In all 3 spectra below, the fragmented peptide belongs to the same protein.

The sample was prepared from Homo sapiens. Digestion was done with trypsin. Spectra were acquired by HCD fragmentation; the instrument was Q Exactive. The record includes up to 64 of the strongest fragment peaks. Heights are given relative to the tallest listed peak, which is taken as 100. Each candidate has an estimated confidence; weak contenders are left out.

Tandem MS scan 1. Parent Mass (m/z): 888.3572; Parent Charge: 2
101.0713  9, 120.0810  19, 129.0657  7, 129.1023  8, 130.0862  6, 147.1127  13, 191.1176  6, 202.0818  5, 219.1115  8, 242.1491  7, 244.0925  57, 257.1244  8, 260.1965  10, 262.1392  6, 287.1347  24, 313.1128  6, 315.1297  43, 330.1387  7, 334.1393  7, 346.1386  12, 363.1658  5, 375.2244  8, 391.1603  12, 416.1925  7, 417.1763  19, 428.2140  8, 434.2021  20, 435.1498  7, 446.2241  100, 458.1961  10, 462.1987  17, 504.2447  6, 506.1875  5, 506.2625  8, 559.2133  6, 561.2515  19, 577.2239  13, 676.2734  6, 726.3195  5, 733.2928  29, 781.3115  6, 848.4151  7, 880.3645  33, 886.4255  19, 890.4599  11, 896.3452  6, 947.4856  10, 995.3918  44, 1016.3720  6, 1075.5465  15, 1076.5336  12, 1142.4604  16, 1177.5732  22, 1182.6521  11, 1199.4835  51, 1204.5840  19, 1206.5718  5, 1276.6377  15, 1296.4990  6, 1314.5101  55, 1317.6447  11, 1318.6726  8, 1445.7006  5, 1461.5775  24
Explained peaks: y4 at 446.2241; b3 at 244.0925; y12 at 1314.5101; y11 at 1199.4835; y9 at 995.3918; b4 at 315.1297; y8 at 880.3645; y7 at 733.2928; y13 at 1461.5775; a4 at 287.1347; a5 at 434.2021; F immonium at 120.0810; y5 at 561.2515; b5 at 462.1987; y10 at 1142.4604; b6 at 577.2239; y1 at 147.1127; internal GDAF at 391.1603; a2 at 101.0713; internal AF at 219.1115; y1-18 at 129.1023; y4-18 at 428.2140; b2 at 129.0657; internal DAF at 334.1393; internal DGFD at 435.1498; b9 at 896.3452; y12-18 at 1296.4990; y1-17 at 130.0862; b8 at 781.3115; y2 at 262.1392; b6-18 at 559.2133; internal AF-28 at 191.1176; y6 at 676.2734
Proposed sequence: AGDAFDGFDFGDDPSDK, probability 0.99

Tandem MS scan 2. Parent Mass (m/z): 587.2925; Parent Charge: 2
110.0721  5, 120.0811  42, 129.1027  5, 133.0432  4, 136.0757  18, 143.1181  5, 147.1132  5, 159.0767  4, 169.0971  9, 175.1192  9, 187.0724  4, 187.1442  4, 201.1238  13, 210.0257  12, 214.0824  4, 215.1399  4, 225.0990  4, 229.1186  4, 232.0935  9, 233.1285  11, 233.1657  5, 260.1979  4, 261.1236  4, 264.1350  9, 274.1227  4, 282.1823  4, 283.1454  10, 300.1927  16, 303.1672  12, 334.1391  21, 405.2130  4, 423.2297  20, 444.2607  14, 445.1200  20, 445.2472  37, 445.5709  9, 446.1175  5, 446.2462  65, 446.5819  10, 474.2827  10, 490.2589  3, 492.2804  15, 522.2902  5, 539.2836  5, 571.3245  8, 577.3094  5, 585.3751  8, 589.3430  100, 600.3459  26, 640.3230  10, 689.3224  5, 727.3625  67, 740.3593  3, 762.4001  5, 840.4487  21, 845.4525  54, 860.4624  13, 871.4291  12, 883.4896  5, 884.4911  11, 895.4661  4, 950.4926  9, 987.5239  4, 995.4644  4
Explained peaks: y6 at 727.3625; F immonium at 120.0811; b3 at 334.1391; y7 at 840.4487; Y immonium at 136.0757; y5 at 640.3230; y1-18 at 129.1027; y4 at 539.2836; y1 at 147.1132; b2 at 187.0724; a2 at 159.0767; y8 at 987.5239
Proposed sequence: ADFLSTYQTK, probability 0.99

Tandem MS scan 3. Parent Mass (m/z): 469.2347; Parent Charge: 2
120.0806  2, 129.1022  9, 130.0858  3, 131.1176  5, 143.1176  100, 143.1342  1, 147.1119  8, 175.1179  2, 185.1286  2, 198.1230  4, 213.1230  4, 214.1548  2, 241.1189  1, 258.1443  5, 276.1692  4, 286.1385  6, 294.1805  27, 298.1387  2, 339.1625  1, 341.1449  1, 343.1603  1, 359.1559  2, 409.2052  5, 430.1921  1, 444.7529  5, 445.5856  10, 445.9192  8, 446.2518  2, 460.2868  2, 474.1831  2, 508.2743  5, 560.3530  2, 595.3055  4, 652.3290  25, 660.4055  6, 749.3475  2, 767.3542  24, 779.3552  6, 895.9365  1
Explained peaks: a1 at 143.1176; y2 at 294.1805; y6 at 652.3290; y7 at 767.3542; y1-18 at 129.1022; y1 at 147.1119; b2 at 286.1385; y3 at 409.2052; a2 at 258.1443; y4 at 508.2743; y2-18 at 276.1692; y5 at 595.3055; y1-17 at 130.0858; F immonium at 120.0806; internal DGSV at 359.1559; y7-18 at 749.3475; b3 at 343.1603; b4 at 430.1921
Proposed sequence: [Carbamidomethyl]-LDGSVDFK, probability 0.85; none of these, probability 0.15

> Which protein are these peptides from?
Fibrinogen gamma chain (FGG, P02679).

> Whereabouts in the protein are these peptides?
ADFLSTYQTK (52-61), LDGSVDFK (224-231), AGDAFDGFDFGDDPSDK (312-328).

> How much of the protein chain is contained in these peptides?
The peptides include 35 of the 453 residues of the protein (8%).